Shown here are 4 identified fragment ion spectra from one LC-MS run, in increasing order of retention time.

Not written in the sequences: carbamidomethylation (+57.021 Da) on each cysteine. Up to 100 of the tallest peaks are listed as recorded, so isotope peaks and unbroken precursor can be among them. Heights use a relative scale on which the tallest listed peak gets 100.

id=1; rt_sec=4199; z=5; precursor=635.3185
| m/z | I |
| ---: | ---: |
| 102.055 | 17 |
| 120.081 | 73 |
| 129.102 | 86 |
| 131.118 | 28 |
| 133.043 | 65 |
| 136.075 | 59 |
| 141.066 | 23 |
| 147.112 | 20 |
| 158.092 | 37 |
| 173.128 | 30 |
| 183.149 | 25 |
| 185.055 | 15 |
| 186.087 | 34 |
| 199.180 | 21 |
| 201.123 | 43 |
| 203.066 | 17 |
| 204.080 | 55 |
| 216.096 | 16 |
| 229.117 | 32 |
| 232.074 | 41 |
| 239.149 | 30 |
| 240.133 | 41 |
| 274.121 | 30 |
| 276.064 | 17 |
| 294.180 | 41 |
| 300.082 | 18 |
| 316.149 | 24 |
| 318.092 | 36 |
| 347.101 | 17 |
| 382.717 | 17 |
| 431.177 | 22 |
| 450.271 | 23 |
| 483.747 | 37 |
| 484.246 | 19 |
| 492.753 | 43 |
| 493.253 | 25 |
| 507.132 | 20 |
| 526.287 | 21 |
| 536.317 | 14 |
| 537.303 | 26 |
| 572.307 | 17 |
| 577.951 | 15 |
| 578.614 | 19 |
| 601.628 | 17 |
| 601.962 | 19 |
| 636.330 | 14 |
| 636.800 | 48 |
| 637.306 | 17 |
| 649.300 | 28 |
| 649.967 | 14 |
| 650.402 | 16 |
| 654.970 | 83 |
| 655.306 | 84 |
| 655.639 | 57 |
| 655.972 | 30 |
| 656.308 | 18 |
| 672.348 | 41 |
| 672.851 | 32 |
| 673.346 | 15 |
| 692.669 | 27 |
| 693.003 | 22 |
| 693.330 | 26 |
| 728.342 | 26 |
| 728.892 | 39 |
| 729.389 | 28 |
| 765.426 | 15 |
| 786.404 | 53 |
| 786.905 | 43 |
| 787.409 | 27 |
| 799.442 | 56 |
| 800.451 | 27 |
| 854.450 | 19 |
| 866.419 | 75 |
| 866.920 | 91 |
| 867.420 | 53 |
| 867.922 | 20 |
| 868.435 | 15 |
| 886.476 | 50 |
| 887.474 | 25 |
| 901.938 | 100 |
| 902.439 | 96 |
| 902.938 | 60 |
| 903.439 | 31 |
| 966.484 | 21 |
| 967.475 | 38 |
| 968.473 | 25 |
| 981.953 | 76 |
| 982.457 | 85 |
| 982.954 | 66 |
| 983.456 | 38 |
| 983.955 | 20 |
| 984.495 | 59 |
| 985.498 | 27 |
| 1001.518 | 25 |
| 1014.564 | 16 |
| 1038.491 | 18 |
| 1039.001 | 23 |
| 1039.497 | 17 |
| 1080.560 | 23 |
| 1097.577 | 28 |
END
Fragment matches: 147.112 (y1) | 294.180 (y2) | 799.442 (y7) | 886.476 (y8) | 1014.564 (y9) | 572.307 (y10²⁺) | 672.348 (y12²⁺) | 728.892 (y13²⁺) | 786.404 (y14²⁺) | 866.419 (y15²⁺) | 577.951 (y15³⁺) | 901.938 (y16²⁺) | 601.628 (y16³⁺) | 981.953 (y17²⁺) | 654.970 (y17³⁺) | 1038.491 (y18²⁺) | 692.669 (y18³⁺) | 984.495 (b9) | 492.753 (b9²⁺) | 1097.577 (b10) | 129.102 (y1-H2O) | 239.149 (b2-H2O) | 240.133 (b2-NH3) | 120.081 (b2-H2O²⁺) | 450.271 (b4-NH3) | 536.317 (b5-H2O) | 537.303 (b5-NH3) | 382.717 (b7-H2O²⁺) | 966.484 (b9-H2O) | 967.475 (b9-NH3) | 483.747 (b9-H2O²⁺) | 1080.560 (b10-NH3) | 173.128 (internal IS-CO) | 185.055 (internal DS-H2O) | 201.123 (internal IS) | 203.066 (internal DS) | 204.080 (internal CA-CO) | 229.117 (internal ID) | 232.074 (internal CA) | 274.121 (internal LC) | 276.064 (internal CD) | 300.082 (internal DSD-H2O) | 316.149 (internal SID) | 318.092 (internal DSD) | 347.101 (internal ACD) | 431.177 (internal IDSD) | 507.132 (internal CACD) | 526.287 (internal PISID) | 102.055 (Imm-E) | 133.043 (Imm-C(cam)) | 484.246 (b9-H2O²⁺ M+1) | 493.253 (b9²⁺ M+1) | 601.962 (y16³⁺ M+1) | 655.306 (y17³⁺ M+1) | 655.639 (y17³⁺ M+2) | 655.972 (y17³⁺ M+3) | 672.851 (y12²⁺ M+1) | 673.346 (y12²⁺ M+2) | 693.003 (y18³⁺ M+1) | 729.389 (y13²⁺ M+1) | 786.905 (y14²⁺ M+1) | 787.409 (y14²⁺ M+2) | 800.451 (y7 M+1) | 866.920 (y15²⁺ M+1) | 867.420 (y15²⁺ M+2) | 867.922 (y15²⁺ M+3) | 887.474 (y8 M+1) | 902.439 (y16²⁺ M+1) | 902.938 (y16²⁺ M+2) | 903.439 (y16²⁺ M+3) | 968.473 (b9-NH3 M+1) | 982.457 (y17²⁺ M+1) | 982.954 (y17²⁺ M+2) | 983.456 (y17²⁺ M+3) | 985.498 (b9 M+1) | 1039.001 (y18²⁺ M+1) | 1039.497 (y18²⁺ M+2)
Peptide matches:
- QKPISIDSDLLCACDLAEEKSPSHAIFK 99%
Molecular formula: C137H222N36O46S2
Mass error: -0.6 ppm
Species: Homo sapiens

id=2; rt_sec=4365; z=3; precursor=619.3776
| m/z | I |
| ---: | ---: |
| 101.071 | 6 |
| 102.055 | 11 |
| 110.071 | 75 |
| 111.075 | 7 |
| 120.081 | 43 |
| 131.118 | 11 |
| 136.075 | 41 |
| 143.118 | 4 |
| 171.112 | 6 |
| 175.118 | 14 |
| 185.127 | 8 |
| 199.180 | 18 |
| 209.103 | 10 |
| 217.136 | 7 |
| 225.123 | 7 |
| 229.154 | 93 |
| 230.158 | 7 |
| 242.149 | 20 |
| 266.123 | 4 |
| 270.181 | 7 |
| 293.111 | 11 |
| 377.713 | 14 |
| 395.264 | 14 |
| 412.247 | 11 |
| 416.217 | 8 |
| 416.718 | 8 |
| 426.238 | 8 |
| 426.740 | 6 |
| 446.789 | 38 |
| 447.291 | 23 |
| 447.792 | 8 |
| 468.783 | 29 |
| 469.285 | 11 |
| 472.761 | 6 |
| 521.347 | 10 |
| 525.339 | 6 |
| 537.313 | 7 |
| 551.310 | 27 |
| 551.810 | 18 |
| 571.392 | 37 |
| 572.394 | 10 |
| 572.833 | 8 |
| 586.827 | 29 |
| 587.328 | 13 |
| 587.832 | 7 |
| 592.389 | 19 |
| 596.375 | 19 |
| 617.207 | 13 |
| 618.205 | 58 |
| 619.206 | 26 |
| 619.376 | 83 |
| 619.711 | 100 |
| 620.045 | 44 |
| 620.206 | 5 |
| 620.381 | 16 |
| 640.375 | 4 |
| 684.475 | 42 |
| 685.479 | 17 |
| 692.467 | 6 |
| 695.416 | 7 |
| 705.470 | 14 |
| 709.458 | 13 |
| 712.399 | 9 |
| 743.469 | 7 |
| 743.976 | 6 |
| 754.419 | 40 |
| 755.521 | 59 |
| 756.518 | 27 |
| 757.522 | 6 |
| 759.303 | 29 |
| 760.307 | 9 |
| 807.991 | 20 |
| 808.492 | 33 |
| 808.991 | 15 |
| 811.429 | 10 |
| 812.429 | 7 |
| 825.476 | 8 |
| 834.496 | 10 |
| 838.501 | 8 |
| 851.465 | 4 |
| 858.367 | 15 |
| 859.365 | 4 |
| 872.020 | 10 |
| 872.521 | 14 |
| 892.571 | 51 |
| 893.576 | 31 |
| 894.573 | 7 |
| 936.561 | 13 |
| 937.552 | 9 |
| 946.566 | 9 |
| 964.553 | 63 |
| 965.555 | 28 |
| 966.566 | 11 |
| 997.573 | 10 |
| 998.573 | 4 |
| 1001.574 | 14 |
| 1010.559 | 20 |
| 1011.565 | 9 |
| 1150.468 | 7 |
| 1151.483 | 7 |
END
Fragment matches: 175.118 (y1) | 571.392 (y5) | 684.475 (y6) | 892.571 (y8) | 446.789 (y8²⁺) | 743.469 (y13²⁺) | 807.991 (y14²⁺) | 872.020 (y15²⁺) | 242.149 (b2) | 640.375 (b5) | 754.419 (b6) | 377.713 (b6²⁺) | 851.465 (b7) | 426.238 (b7²⁺) | 964.553 (b8) | 551.310 (b9²⁺) | 586.827 (b10²⁺) | 225.123 (b2-NH3) | 936.561 (a8) | 619.376 (p³⁺) | 143.118 (internal IG-CO) | 171.112 (internal IG) | 185.127 (internal AI) | 209.103 (internal HA) | 101.071 (Imm-Q) | 102.055 (Imm-E) | 110.071 (Imm-H) | 111.075 (Imm-H M+1) | 426.740 (b7²⁺ M+1) | 447.291 (y8²⁺ M+1) | 447.792 (y8²⁺ M+2) | 551.810 (b9²⁺ M+1) | 572.394 (y5 M+1) | 587.328 (b10²⁺ M+1) | 587.832 (b10²⁺ M+2) | 619.711 (p³⁺ M+1) | 620.045 (p³⁺ M+2) | 620.381 (p³⁺ M+3) | 685.479 (y6 M+1) | 743.976 (y13²⁺ M+1) | 808.492 (y14²⁺ M+1) | 808.991 (y14²⁺ M+2) | 872.521 (y15²⁺ M+1) | 893.576 (y8 M+1) | 894.573 (y8 M+2) | 965.555 (b8 M+1) | 966.566 (b8 M+2)
Peptide matches:
- LQEIRNPIHAIGLLIR 99%
Molecular formula: C84H146N26O21
Mass error: -2.5 ppm
Species: Homo sapiens

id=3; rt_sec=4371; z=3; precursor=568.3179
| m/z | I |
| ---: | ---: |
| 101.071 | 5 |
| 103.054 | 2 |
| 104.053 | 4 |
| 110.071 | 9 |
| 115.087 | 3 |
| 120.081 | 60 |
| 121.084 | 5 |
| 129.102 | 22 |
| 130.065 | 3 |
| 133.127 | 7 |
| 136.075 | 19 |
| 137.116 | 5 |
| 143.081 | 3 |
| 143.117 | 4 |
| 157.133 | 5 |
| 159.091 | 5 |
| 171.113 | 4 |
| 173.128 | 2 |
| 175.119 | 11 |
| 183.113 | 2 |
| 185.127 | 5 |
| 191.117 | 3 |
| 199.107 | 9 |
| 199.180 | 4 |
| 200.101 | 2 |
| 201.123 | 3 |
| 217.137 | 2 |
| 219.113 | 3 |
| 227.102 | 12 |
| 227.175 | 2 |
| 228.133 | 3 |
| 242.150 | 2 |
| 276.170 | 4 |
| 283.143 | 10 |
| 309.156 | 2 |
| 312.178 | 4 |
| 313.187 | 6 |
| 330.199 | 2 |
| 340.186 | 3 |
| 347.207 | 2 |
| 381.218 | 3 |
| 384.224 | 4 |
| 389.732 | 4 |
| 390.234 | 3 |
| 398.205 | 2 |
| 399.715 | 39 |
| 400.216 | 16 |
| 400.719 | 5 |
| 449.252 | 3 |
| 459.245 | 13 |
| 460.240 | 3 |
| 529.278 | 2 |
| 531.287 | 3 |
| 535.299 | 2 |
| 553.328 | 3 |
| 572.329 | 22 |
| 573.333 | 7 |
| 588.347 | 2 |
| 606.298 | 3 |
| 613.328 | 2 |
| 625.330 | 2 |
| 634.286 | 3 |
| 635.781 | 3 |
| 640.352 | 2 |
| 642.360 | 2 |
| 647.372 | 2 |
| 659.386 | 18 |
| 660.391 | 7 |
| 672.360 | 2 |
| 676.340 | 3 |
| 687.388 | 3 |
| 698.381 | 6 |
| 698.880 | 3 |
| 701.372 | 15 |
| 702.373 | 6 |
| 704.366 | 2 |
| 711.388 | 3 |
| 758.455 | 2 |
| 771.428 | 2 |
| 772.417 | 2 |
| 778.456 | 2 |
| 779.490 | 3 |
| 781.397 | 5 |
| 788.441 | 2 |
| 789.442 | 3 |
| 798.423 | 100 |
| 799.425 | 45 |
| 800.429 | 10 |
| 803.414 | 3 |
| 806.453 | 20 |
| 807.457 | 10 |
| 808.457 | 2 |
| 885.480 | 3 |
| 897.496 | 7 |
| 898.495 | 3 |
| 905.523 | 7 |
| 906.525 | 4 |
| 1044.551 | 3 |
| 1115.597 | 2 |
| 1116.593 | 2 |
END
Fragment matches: 175.119 (y1) | 312.178 (y2) | 459.245 (y3) | 572.329 (y4) | 701.372 (y5) | 798.423 (y6) | 399.715 (y6²⁺) | 897.496 (y7) | 449.252 (y7²⁺) | 1044.551 (y8) | 1115.597 (y9) | 276.170 (b2) | 347.207 (b3) | 588.347 (b5) | 659.386 (b6) | 330.199 (b6²⁺) | 806.453 (b7) | 905.523 (b8) | 781.397 (y6-NH3) | 613.328 (y10-H2O²⁺) | 642.360 (b6-NH3) | 788.441 (b7-H2O) | 687.388 (b12-H2O²⁺) | 778.456 (a7) | 157.133 (internal AI-CO) | 185.127 (internal AI) | 191.117 (internal AF-CO) | 199.107 (internal PE-CO) | 200.101 (internal QA) | 219.113 (internal AF) | 227.102 (internal PE) | 242.150 (internal IQ) | 313.187 (internal AIQ) | 340.186 (internal PEI) | 384.224 (internal AIQA) | 101.071 (Imm-Q) | 110.071 (Imm-H) | 120.081 (Imm-F) | 121.084 (Imm-F M+1) | 400.216 (y6²⁺ M+1) | 400.719 (y6²⁺ M+2) | 573.333 (y4 M+1) | 660.391 (b6 M+1) | 702.373 (y5 M+1) | 799.425 (y6 M+1) | 800.429 (y6 M+2) | 807.457 (b7 M+1) | 808.457 (b7 M+2) | 898.495 (y7 M+1) | 906.525 (b8 M+1) | 1116.593 (y9 M+1)
Peptide matches:
- FKAIQAFVPEIFHR 99%
Molecular formula: C83H123N21O18
Mass error: -2.1 ppm
Species: Homo sapiens

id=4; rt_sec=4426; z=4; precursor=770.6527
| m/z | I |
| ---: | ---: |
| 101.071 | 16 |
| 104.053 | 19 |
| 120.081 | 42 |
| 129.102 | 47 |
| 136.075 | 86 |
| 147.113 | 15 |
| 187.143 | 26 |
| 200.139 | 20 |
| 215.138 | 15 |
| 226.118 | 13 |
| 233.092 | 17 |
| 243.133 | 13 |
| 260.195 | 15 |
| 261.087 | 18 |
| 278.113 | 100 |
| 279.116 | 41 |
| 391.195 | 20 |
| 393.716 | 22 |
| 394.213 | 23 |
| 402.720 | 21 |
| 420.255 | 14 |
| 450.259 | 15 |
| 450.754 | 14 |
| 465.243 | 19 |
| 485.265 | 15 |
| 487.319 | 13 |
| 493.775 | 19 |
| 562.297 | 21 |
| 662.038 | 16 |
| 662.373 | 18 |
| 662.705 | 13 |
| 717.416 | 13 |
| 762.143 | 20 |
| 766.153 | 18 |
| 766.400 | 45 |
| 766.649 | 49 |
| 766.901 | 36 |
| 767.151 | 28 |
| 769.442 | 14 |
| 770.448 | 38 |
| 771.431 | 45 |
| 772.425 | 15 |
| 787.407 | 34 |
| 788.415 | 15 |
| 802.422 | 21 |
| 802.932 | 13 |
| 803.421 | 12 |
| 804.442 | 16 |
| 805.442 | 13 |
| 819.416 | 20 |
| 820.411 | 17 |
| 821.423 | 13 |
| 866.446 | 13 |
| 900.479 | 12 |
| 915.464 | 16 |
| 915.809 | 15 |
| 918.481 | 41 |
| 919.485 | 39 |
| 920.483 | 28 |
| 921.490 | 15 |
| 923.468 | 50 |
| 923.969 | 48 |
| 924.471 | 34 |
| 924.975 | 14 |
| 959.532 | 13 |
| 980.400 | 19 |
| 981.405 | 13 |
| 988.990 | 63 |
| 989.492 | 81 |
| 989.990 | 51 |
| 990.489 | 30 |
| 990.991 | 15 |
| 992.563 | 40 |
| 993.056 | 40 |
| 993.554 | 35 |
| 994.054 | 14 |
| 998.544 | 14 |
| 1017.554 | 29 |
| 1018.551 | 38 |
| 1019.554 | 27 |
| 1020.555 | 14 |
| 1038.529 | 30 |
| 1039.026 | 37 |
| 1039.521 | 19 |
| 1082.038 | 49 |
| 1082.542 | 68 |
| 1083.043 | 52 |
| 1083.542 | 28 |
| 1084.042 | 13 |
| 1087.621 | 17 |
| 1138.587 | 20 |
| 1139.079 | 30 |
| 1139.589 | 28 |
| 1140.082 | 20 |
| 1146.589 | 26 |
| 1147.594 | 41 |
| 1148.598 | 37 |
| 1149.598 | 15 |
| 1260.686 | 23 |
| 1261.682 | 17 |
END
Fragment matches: 147.113 (y1) | 260.195 (y2) | 187.143 (y3²⁺) | 487.319 (y4) | 717.416 (y6) | 959.532 (y8) | 1087.621 (y9) | 802.422 (y13²⁺) | 866.446 (y14²⁺) | 923.468 (y15²⁺) | 988.990 (y16²⁺) | 1038.529 (y17²⁺) | 1082.038 (y18²⁺) | 1138.587 (y19²⁺) | 804.442 (b8) | 402.720 (b8²⁺) | 129.102 (y1-H2O) | 465.243 (b5-NH3) | 562.297 (b6-NH3) | 787.407 (b8-NH3) | 393.716 (b8-H2O²⁺) | 394.213 (b8-NH3²⁺) | 900.479 (b9-NH3) | 450.259 (b9-H2O²⁺) | 450.754 (b9-NH3²⁺) | 493.775 (b10-H2O²⁺) | 101.071 (a1) | 766.153 (p-H2O⁴⁺) | 766.400 (p-NH3⁴⁺) | 200.139 (internal AK) | 215.138 (internal LT) | 226.118 (internal PQ) | 243.133 (internal EL) | 104.053 (Imm-M) | 766.649 (p-NH3⁴⁺ M+1) | 766.901 (p-NH3⁴⁺ M+2) | 767.151 (p-NH3⁴⁺ M+3) | 788.415 (b8-NH3 M+1) | 805.442 (b8 M+1) | 923.969 (y15²⁺ M+1) | 924.471 (y15²⁺ M+2) | 924.975 (y15²⁺ M+3) | 989.492 (y16²⁺ M+1) | 989.990 (y16²⁺ M+2) | 990.489 (y16²⁺ M+3) | 1039.026 (y17²⁺ M+1) | 1039.521 (y17²⁺ M+2) | 1082.542 (y18²⁺ M+1) | 1083.043 (y18²⁺ M+2) | 1083.542 (y18²⁺ M+3) | 1139.079 (y19²⁺ M+1) | 1139.589 (y19²⁺ M+2) | 1140.082 (y19²⁺ M+3)
Peptide matches:
- QAKPGPPQLSVMNQMQQEKELTENILK 99%
Molecular formula: C132H223N37O43S2
Mass error: -0.8 ppm
Species: Homo sapiens

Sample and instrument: The sample material stems from Homo sapiens. Conditions of this sample: extract: whole proteome; method: triplex SILAC (light/medium/heavy), basic reversed-phase fractionation, Q Exactive; silac mix: light lenalidomide 1 uM, medium lenalidomide 10 uM, heavy DMSO; fraction: 10. Enzyme used for proteolysis: trypsin. Peptide fragmentation: HCD.